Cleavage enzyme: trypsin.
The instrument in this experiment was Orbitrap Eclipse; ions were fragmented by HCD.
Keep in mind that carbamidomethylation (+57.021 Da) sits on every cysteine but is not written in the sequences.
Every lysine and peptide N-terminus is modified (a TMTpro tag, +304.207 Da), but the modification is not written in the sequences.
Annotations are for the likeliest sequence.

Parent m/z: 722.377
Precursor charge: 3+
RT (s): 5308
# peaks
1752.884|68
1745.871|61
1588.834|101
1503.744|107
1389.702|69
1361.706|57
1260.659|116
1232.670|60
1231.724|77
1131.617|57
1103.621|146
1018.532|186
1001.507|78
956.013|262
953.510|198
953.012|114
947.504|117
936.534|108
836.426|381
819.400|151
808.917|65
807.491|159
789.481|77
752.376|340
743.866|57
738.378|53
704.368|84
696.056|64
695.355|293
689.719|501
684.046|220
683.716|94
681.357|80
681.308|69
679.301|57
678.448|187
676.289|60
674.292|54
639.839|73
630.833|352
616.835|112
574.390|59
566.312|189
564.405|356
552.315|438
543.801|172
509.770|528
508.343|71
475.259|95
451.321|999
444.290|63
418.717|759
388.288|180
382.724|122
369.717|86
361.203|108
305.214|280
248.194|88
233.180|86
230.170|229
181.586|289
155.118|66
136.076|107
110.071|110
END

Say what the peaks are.
  305.214 whole tag
  361.203 b3^2
  418.717 b4^2
  451.321 y1
  475.259 b5^2
  509.770 b6-H3PO4^2
  564.405 y2
  566.312 b7-H3PO4^2
  630.833 b8-H3PO4^2
  678.448 y3
  689.719 precursor-H3PO4^3
  695.355 b9-H3PO4^2
  704.368 b3-NH3
  752.376 b10-H3PO4^2
  789.481 y4-H2O
  807.491 y4
  808.917 b11-H3PO4^2
  819.400 b4-NH3
  836.426 b4
  936.534 y5
  1018.532 b6-H3PO4
  1131.617 b7-H3PO4
  1231.724 y8-H3PO4
  1260.659 b8-H3PO4
  1389.702 b9-H3PO4
  1503.744 b10-H3PO4

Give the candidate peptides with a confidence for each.
RMEDLS(ph)IEENLK - 99%

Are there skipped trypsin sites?
No cut occurred after R1, so the count is 1.

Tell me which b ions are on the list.
b3, b4 and b5.

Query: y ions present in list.
y1, y2, y3, y4 and y5.